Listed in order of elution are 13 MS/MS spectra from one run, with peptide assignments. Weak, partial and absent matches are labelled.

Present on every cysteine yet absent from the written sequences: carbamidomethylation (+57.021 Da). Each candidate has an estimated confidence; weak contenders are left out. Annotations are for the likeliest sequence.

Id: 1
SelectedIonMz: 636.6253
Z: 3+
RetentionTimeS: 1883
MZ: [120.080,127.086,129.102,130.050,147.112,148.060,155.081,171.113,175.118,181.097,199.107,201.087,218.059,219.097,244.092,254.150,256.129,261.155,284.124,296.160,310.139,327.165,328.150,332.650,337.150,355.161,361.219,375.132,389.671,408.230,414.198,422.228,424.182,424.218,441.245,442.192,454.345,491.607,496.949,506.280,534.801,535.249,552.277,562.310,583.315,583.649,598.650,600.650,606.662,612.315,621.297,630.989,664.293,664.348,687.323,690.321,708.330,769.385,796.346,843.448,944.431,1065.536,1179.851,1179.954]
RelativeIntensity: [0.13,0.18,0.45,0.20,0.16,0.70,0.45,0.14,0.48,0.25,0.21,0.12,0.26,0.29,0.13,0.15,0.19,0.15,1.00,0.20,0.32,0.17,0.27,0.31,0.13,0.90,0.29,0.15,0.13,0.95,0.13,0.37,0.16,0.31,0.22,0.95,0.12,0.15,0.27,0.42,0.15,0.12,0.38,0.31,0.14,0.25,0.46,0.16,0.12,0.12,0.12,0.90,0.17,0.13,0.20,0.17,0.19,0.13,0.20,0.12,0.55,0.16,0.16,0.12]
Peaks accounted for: 127.086 is a2; 130.050 is y1-H2O; 148.060 is y1; 155.081 is b2; 201.087 is y2-H2O; 219.097 is y2; 256.129 is a3; 284.124 is b3; 296.160 is internal PPT; 310.139 is internal PTE-H2O; 327.165 is a4; 328.150 is internal PTE; 337.150 is b4-H2O; 355.161 is b4; 424.218 is internal PPTQ; 442.192 is internal PTEN; 535.249 is b6-H2O; 552.277 is internal PPTQQ; 664.293 is b7-H2O; 796.346 is b8; 944.431 is y9
Call: [+26.0157]-AGEAPTENPAPPTQQSSAE - 40%

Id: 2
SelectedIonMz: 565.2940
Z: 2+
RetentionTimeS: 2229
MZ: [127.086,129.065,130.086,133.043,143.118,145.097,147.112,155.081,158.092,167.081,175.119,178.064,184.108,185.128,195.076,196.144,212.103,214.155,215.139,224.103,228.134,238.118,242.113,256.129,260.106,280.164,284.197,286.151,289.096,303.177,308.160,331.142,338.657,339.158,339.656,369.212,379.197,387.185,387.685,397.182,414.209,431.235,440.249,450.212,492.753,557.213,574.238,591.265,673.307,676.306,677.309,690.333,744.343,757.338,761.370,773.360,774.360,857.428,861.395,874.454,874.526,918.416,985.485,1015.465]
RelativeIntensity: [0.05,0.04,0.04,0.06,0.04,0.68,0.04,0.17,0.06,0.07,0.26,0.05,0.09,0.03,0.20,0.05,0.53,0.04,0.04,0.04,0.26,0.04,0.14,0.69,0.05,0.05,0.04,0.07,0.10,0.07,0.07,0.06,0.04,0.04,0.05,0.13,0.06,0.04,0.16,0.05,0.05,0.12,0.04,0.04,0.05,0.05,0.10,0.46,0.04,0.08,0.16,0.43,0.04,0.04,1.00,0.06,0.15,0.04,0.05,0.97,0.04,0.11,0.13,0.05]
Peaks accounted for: 133.043 is Imm-C(cam); 158.092 is y1-NH3; 175.119 is y1; 185.128 is internal LA; 228.134 is a2; 238.118 is b2-H2O; 256.129 is b2; 260.106 is internal VC; 284.197 is internal LAV; 286.151 is y2-NH3; 289.096 is internal CQ; 303.177 is y2; 331.142 is internal AVC; 369.212 is b3; 414.209 is y3-NH3; 431.235 is y3; 440.249 is b4; 574.238 is y4-NH3; 591.265 is y4; 673.307 is y5-NH3; 690.333 is y5; 744.343 is y6-NH3; 761.370 is y6; 857.428 is y7-NH3; 874.454 is y7; 985.485 is y8-NH3
Call: [+26.0157]-TQLAVCQQR - 85%

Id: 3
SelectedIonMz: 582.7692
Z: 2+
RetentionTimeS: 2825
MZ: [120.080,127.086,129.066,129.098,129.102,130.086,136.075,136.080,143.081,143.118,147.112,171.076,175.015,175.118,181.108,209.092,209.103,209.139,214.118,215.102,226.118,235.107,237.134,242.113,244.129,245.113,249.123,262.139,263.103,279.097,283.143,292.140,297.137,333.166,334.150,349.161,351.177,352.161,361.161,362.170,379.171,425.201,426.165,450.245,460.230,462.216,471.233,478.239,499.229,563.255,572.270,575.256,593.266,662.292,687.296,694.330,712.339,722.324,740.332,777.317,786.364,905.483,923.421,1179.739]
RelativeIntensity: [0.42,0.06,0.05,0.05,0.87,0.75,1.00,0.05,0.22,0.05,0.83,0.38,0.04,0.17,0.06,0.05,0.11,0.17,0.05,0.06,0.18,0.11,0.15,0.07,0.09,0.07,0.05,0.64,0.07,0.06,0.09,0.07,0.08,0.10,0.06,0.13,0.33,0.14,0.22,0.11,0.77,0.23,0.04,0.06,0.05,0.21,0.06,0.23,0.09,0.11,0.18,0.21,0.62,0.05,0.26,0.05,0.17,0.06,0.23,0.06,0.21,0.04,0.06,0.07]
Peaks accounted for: 120.080 is Imm-F; 129.066 is internal GA; 129.102 is y1-H2O; 130.086 is y1-NH3; 136.075 is Imm-Y; 143.081 is a2; 147.112 is y1; 171.076 is b2; 181.108 is internal AH-CO; 209.103 is internal AH; 209.139 is internal HV-CO; 214.118 is a3; 215.102 is internal VD; 235.107 is internal DF-CO; 237.134 is internal HV; 242.113 is b3; 244.129 is y2-H2O; 245.113 is y2-NH3; 262.139 is y2; 263.103 is internal DF; 279.097 is internal YD; 297.137 is b6^2+; 351.177 is a4; 352.161 is internal HVD; 361.161 is b4-H2O; 362.170 is internal VDF; 379.171 is b4; 425.201 is y3; 426.165 is internal DFY; 450.245 is a5; 460.230 is b5-H2O; 462.216 is y7^2+; 478.239 is b5; 499.229 is internal HVDF; 572.270 is y4; 575.256 is b6-H2O; 593.266 is b6; 687.296 is y5; 712.339 is a7; 722.324 is b7-H2O; 740.332 is b7; 786.364 is y6; 923.421 is y7
Call: [+26.0157]-SGAHVDFYDK - 85%

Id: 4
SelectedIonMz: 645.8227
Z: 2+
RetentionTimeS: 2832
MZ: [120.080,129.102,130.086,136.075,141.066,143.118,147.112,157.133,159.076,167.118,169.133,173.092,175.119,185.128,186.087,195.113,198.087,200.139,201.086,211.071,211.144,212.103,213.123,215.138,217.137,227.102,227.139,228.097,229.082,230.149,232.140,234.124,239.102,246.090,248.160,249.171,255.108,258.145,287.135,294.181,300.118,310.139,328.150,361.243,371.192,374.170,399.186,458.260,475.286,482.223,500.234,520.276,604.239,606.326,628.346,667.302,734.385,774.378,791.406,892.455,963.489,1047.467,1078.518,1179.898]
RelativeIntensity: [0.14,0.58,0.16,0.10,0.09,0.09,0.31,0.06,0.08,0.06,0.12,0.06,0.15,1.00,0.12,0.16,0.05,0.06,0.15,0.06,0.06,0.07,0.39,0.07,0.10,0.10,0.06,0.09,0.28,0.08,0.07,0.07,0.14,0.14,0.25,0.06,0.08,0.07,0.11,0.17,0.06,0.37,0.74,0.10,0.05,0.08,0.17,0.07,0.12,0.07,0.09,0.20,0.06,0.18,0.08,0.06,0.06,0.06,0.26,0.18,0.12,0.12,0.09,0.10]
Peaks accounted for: 129.102 is y1-H2O; 130.086 is y1-NH3; 141.066 is internal TG-H2O; 147.112 is y1; 159.076 is internal TG; 173.092 is internal AT; 185.128 is a2; 186.087 is internal GQ; 195.113 is b2-H2O; 213.123 is b2; 215.138 is internal LT; 230.149 is y2-H2O; 246.090 is internal MN; 248.160 is y2; 287.135 is internal TGQ; 310.139 is b3-H2O; 328.150 is b3; 361.243 is y3; 371.192 is a4; 399.186 is b4; 458.260 is y4-NH3; 475.286 is y4; 482.223 is b5-H2O; 500.234 is b5; 606.326 is y5; 667.302 is b7-H2O; 734.385 is y6; 774.378 is y7-NH3; 791.406 is y7; 892.455 is y8; 963.489 is y9; 1078.518 is y10
Call: [+26.0157]-VSDATGQMNLTK - 90%

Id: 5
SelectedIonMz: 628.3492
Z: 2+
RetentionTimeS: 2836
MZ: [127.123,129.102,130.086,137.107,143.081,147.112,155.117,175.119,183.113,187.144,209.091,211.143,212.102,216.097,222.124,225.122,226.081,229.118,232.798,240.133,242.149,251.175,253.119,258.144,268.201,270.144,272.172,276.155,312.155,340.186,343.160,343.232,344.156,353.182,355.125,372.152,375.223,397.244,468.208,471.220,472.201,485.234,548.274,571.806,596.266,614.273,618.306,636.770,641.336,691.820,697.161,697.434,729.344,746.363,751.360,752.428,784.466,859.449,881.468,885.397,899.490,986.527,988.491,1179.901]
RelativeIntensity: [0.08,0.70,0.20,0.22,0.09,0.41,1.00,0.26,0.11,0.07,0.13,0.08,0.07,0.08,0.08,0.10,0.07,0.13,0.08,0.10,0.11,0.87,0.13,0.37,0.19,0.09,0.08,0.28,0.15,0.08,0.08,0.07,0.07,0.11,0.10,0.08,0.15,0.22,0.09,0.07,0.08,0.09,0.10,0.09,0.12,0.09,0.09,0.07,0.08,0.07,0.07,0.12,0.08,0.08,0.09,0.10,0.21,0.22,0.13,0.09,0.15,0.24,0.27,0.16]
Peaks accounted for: 129.102 is y1-H2O; 130.086 is y1-NH3; 147.112 is y1; 251.175 is b2-NH3; 258.144 is y2-H2O; 268.201 is b2; 276.155 is y2; 343.160 is internal NEV; 372.152 is internal QNE; 375.223 is y3; 397.244 is b3; 471.220 is internal QNEV; 472.201 is internal NEVE; 485.234 is internal ELQN; 618.306 is y5; 729.344 is y6-NH3; 746.363 is y6; 752.428 is b6; 859.449 is y7; 881.468 is b7; 988.491 is y8
Call: [+26.0157]-LKELQNEVEK - 90%

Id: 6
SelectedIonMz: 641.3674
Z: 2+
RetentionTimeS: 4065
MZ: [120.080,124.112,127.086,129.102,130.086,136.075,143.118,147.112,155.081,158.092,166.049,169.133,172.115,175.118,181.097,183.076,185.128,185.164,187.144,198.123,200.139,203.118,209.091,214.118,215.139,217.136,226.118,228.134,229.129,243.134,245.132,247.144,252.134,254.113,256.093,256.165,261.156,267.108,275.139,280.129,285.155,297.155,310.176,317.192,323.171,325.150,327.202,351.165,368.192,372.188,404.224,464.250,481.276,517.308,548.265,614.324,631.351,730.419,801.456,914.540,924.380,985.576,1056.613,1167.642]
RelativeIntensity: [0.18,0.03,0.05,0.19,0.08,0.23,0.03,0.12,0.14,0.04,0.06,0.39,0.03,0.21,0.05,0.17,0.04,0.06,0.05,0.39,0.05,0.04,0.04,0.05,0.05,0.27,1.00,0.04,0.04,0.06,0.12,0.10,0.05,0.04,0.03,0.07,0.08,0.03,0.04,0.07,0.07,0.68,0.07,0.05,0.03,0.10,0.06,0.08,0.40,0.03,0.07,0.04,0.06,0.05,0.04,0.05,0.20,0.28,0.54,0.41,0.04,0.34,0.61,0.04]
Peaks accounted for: 158.092 is y1-NH3; 175.118 is y1; 185.128 is internal AL; 198.123 is a2; 200.139 is internal NI-CO; 209.091 is b2-NH3; 214.118 is internal VN; 226.118 is b2; 228.134 is internal NI; 229.129 is y2-NH3; 256.165 is internal AAL; 280.129 is b3-NH3; 285.155 is internal AVN; 297.155 is b3; 317.192 is y3; 327.202 is internal VNI; 351.165 is b4-NH3; 368.192 is b4; 404.224 is y4; 464.250 is b5-NH3; 481.276 is b5; 517.308 is y5; 614.324 is y6-NH3; 631.351 is y6; 730.419 is y7; 801.456 is y8; 914.540 is y9; 985.576 is y10; 1056.613 is y11; 1167.642 is y12-NH3
Call: [+26.0157]-AQAALAVNISAAR - 85%

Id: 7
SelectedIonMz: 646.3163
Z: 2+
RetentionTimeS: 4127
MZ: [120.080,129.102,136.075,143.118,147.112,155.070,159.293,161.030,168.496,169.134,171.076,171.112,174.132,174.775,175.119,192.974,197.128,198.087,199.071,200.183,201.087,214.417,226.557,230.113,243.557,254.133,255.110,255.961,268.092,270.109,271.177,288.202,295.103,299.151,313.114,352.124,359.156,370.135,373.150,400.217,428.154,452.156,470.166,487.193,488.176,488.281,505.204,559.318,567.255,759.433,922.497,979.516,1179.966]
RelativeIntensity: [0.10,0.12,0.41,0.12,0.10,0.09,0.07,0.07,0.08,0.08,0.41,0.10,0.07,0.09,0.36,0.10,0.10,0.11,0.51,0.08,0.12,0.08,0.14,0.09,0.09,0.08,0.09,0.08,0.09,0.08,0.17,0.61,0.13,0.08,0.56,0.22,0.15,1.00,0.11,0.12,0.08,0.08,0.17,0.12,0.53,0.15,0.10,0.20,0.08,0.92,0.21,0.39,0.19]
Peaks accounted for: 136.075 is Imm-Y; 171.076 is a2; 175.119 is y1; 199.071 is b2; 201.087 is internal AE; 230.113 is internal SAA; 271.177 is y2-NH3; 288.202 is y2; 295.103 is b3-H2O; 313.114 is b3; 352.124 is b4-H2O; 359.156 is internal SAAE; 370.135 is b4; 400.217 is y3-NH3; 488.281 is y4; 559.318 is y5; 759.433 is y7; 922.497 is y8; 979.516 is y9
Call: [+26.0157]-DGNGYISAAELR - 85%

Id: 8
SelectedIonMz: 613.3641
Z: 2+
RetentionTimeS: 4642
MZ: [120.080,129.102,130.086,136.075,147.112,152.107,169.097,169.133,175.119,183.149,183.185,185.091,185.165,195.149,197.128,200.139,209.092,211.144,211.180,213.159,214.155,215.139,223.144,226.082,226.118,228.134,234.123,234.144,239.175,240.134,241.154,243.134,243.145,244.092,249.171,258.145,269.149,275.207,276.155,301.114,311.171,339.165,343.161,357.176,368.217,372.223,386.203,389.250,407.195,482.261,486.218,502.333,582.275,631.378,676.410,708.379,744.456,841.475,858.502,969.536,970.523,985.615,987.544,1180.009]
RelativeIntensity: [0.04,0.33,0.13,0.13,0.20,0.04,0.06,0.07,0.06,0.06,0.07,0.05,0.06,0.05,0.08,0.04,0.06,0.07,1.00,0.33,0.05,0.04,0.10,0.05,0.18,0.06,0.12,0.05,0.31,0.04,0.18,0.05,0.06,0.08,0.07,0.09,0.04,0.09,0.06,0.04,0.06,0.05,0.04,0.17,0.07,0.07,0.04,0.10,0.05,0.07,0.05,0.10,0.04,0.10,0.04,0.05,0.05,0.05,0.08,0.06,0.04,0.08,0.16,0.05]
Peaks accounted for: 129.102 is y1-H2O; 130.086 is y1-NH3; 147.112 is y1; 200.139 is internal NI-CO; 211.180 is a2; 215.139 is internal LE-CO; 226.082 is internal EN-H2O; 228.134 is internal NI; 239.175 is b2; 243.134 is internal LE; 243.145 is internal NK; 244.092 is internal EN; 275.207 is y2; 339.165 is internal LEN-H2O; 357.176 is internal LEN; 368.217 is b3; 372.223 is y3-NH3; 389.250 is y3; 482.261 is b4; 486.218 is internal ENIE; 502.333 is y4; 631.378 is y5; 744.456 is y6; 841.475 is y7-NH3; 858.502 is y7; 969.536 is y8-H2O; 970.523 is y8-NH3; 987.544 is y8
Call: [+26.0157]-VLENIELNKK - 80%

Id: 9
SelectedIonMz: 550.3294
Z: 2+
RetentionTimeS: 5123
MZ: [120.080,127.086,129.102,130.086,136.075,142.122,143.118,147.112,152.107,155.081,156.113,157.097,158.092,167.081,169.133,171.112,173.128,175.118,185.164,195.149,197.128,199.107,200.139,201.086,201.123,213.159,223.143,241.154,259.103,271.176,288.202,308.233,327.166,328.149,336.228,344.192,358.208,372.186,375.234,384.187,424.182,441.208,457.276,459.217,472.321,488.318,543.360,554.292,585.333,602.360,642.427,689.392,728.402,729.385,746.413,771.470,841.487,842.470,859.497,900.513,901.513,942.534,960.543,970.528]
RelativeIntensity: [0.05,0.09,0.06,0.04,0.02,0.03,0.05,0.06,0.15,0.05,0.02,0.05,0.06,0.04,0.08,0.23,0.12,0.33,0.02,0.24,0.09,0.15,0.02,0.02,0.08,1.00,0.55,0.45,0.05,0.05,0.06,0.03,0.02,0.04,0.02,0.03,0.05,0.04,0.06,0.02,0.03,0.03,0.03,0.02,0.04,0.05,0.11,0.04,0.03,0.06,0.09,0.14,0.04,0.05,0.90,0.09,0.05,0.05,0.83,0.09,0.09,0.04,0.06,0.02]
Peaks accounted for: 143.118 is internal IG-CO; 158.092 is y1-NH3; 171.112 is internal IG; 173.128 is internal LS-CO; 175.118 is y1; 201.123 is internal LS; 213.159 is a2; 223.143 is b2-H2O; 241.154 is b2; 259.103 is internal GSN; 271.176 is y2-NH3; 288.202 is y2; 336.228 is b3-H2O; 358.208 is y3-NH3; 372.186 is internal IGSN; 375.234 is y3; 488.318 is y4; 585.333 is y5-NH3; 602.360 is y5; 689.392 is y6; 728.402 is y7-H2O; 729.385 is y7-NH3; 746.413 is y7; 841.487 is y8-H2O; 842.470 is y8-NH3; 859.497 is y8; 942.534 is y9-H2O; 960.543 is y9
Call: [+26.0157]-LTIGSNLSIR - 85%

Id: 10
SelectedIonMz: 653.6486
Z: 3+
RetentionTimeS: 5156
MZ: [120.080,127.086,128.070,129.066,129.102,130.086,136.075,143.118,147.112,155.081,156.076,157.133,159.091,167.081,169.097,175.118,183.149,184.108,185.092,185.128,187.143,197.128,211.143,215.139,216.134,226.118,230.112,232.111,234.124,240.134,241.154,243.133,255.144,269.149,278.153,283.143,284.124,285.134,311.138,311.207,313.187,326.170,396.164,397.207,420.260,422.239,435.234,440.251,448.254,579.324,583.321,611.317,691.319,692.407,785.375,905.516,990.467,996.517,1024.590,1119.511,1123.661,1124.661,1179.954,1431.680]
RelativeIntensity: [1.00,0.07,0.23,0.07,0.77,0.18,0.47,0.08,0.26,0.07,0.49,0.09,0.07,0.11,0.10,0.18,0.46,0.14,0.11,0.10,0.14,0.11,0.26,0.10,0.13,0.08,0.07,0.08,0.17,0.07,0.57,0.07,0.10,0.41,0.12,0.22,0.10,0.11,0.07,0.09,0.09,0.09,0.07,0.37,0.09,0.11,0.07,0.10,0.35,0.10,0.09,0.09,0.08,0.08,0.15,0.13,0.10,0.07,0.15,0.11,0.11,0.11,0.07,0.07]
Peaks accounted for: 120.080 is Imm-F; 129.102 is y1-H2O; 130.086 is y1-NH3; 147.112 is y1; 241.154 is a2; 269.149 is b2; 278.153 is y2; 313.187 is internal PSK; 397.207 is b3; 691.319 is y5; 990.467 is y8; 1119.511 is y9; 1431.680 is y12
Call: [+26.0157]-LEQMPSKEDAIEHFMK - 85%

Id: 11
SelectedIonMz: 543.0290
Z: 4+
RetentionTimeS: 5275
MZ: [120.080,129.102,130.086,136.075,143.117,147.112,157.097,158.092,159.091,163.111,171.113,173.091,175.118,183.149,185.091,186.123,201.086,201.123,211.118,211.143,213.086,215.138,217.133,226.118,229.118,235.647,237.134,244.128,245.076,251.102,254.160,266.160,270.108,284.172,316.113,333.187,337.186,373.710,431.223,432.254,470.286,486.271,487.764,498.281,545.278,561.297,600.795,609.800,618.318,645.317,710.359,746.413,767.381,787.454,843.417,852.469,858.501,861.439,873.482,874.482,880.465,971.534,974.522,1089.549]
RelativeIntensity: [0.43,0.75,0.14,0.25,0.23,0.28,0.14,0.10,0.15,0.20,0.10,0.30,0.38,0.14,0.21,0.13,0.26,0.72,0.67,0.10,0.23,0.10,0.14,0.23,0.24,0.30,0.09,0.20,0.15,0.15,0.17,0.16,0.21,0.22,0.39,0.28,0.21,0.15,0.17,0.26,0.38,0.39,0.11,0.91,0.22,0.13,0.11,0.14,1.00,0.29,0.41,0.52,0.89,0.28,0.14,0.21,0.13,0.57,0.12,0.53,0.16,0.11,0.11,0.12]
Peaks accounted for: 120.080 is Imm-F; 143.117 is internal GL-CO; 158.092 is y1-NH3; 171.113 is internal GL; 173.091 is internal AE-CO; 175.118 is y1; 185.091 is internal PD-CO; 186.123 is internal KG; 201.086 is internal AE; 201.123 is internal DI-CO; 213.086 is internal PD; 229.118 is internal DI; 237.134 is b2-NH3; 244.128 is internal DK; 245.076 is internal ED; 254.160 is b2; 270.108 is internal PDG; 316.113 is internal AED; 333.187 is y3; 373.710 is y7^2+; 431.223 is y8^2+; 432.254 is y4; 470.286 is a4; 487.764 is y9^2+; 498.281 is b4; 545.278 is y10^2+; 561.297 is y5; 600.795 is y11-H2O^2+; 609.800 is y11^2+; 618.318 is y6; 645.317 is y12^2+; 710.359 is b6; 746.413 is y7; 767.381 is b7; 852.469 is a8; 861.439 is y8; 880.465 is b8; 974.522 is y9; 1089.549 is y10
Call: [+26.0157]-ARPFPDGLAEDIDKGEVSAR - 85%

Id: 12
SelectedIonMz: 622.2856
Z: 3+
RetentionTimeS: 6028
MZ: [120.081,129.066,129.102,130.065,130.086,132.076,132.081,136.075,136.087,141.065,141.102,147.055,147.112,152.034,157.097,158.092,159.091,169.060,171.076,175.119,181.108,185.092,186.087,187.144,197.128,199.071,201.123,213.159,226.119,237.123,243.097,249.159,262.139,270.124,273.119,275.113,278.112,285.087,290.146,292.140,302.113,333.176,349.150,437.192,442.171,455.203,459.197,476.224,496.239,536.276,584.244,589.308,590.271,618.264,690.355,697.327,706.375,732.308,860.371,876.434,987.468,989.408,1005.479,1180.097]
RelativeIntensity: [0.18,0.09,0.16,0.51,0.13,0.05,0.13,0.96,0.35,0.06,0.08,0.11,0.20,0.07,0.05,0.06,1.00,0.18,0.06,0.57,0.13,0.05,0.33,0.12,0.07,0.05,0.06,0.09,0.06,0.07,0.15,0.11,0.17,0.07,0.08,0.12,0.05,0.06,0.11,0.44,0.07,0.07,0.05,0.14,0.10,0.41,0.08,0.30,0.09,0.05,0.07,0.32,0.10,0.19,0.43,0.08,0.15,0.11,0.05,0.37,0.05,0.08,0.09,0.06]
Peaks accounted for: 136.075 is Imm-Y; 136.087 is a1; 158.092 is y1-NH3; 159.091 is Imm-W; 175.119 is y1; 273.119 is y2-NH3; 275.113 is b2-NH3; 278.112 is internal YN; 290.146 is y2; 292.140 is b2; 302.113 is internal WD; 437.192 is b3-H2O; 455.203 is b3; 459.197 is y3-NH3; 476.224 is y3; 589.308 is y4; 590.271 is a4; 618.264 is b4; 690.355 is y5; 732.308 is b5; 860.371 is b6; 876.434 is y6; 987.468 is y7-H2O; 989.408 is b7; 1005.479 is y7
Call: [+26.0157]-HQYYNQEWTLWDR - 85%

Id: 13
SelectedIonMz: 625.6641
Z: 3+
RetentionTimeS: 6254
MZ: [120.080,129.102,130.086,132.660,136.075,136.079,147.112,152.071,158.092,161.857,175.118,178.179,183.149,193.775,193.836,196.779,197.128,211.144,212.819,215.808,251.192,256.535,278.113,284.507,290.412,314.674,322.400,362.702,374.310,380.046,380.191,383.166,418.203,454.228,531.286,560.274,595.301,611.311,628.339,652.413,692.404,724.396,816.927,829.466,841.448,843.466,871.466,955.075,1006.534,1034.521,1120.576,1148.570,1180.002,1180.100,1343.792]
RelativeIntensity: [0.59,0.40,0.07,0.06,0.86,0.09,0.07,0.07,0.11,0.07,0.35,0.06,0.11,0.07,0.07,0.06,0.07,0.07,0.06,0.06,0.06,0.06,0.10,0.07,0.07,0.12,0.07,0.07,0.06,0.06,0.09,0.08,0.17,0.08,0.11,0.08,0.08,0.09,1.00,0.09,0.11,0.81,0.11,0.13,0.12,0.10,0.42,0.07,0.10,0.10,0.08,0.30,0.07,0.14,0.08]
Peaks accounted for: 120.080 is Imm-F; 136.075 is Imm-Y; 158.092 is y1-NH3; 175.118 is y1; 183.149 is internal PI-CO; 197.128 is internal VP; 211.144 is internal PI; 278.113 is internal YN; 314.674 is y5^2+; 362.702 is b6^2+; 380.191 is b3-NH3; 418.203 is y3; 454.228 is internal PIQD; 531.286 is y4; 611.311 is y5-NH3; 628.339 is y5; 724.396 is b6; 841.448 is y7; 843.466 is a7; 871.466 is b7; 1006.534 is a8; 1034.521 is b8; 1120.576 is a9; 1148.570 is b9
Call: [+26.0157]-VRDVLDFYNVPIQDR - 65%

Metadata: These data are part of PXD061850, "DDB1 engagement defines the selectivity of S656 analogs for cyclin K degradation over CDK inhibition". Species of origin: Homo sapiens. The study characterises S656, a molecular glue degrader that drives CRL4-dependent degradation of cyclin K, found in a phenotypic screen of primary acute myeloid leukemia specimens. Whole-proteome mass spectrometry compared OCI-AML5 cells treated for 5 hours with 8 µM S656 or DMSO vehicle in biological triplicate. Protein cleavage by trypsin. Run on Q Exactive HF, fragmented with HCD.